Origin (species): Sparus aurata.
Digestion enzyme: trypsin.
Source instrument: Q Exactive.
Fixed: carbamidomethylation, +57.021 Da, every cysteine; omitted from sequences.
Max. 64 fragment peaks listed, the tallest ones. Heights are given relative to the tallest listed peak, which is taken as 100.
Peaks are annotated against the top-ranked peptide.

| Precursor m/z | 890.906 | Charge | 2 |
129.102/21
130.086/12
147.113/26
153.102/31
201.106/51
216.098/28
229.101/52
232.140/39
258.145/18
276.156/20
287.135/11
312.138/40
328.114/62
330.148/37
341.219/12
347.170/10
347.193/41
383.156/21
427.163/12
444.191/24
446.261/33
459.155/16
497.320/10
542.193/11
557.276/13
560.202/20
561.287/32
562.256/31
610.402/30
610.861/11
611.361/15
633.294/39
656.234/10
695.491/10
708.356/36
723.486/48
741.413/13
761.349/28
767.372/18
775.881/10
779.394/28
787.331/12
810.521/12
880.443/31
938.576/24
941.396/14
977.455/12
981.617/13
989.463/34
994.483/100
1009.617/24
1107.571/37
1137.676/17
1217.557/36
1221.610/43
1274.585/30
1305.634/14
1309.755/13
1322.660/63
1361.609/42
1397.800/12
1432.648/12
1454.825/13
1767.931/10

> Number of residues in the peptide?
Peptide length = 16 residues.

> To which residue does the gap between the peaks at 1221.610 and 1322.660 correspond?
The gap is 101.050, which matches threonine (T), residue mass 101.048.

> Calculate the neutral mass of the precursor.
It comes to 1779.797 Da, via (m/z − 1.00728) × 2.

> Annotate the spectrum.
{"147.113": "y1 +K", "276.156": "y2 +E", "347.193": "y3 +A", "446.261": "y4 +V", "561.287": "y5 +D", "708.356": "y6 +F", "779.394": "y7 +A", "880.443": "y8 +T", "994.483": "y9 +N", "1107.571": "y10 +L", "1221.610": "y11 +N", "1322.660": "y12 +T", "775.881": "y14++ +PM", "328.114": "b3 +DDP", "459.155": "b4 +M", "560.202": "b5 +T", "787.331": "b7 +NL", "129.102": "y1-H2O", "130.086": "y1-NH3", "258.145": "y2-H2O", "977.455": "y9-NH3", "1305.634": "y12-NH3", "767.372": "y14-NH3++", "542.193": "b5-H2O", "656.234": "b6-H2O", "201.106": "internal-PM-CO", "216.098": "internal-TN", "229.101": "internal-PM", "287.135": "internal-NTA", "312.138": "internal-PMT-H2O", "330.148": "internal-PMT", "444.191": "internal-PMTN", "557.276": "internal-PMTNL"}

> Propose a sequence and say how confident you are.
  DDPMTNLNTAFDVAEK	near certain, 99%
Probable second peptide in the scan: RLLNLLSQAQTASGPMVEQASQDGR, charge 3, m/z 890.79; its peaks: y2 232.140, y3 347.170, b4 497.320, y5 562.256, b5 610.402, y6 633.294, b6 723.486, y7 761.349, b7 810.521, b8 938.576, y9 989.463, b9 1009.617, b10 1137.676, y11 1217.557, y12 1274.585, b12 1309.755, y13 1361.609, y14 1432.648